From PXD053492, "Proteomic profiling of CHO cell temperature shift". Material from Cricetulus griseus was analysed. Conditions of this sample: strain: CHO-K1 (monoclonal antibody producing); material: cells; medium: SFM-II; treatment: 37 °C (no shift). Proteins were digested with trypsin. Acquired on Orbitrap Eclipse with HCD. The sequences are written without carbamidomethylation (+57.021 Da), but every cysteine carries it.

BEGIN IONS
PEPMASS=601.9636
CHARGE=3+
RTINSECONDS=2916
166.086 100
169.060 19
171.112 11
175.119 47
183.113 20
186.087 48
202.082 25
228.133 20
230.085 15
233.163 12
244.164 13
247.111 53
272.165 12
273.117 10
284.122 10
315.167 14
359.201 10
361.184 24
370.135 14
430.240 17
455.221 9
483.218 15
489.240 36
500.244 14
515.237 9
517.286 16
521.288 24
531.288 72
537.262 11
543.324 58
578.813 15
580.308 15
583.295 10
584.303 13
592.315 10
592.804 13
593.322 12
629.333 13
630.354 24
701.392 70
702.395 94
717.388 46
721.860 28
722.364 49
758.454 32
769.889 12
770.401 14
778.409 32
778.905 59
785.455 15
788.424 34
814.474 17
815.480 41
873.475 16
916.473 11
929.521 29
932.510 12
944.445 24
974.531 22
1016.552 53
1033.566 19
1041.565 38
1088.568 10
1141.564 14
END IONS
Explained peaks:
531.288	y5
175.119	y1
717.388	y7
788.424	y8
630.354	y6
430.240	y4
1141.564	y11-H2O
359.201	y3
Sequence: SSQASALNEQASVTASPR, 0.90
Modifications: none | Theoretical neutral mass: 1802.8759 Da | Precursor error: -3.8 ppm | Intensity explained: 16% | Bonds covered: 7 of 17 | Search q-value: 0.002 | Precursor neutral mass: 1802.869 Da | Residues the ladder does not order: S1-Q10, S16-P17
Likely interfering peptide: ANSNLVLQADR [z=2] - b2 186.087, b3 273.117, y3 361.184, y4 489.240, b5 500.244, y6 701.392, y7 814.474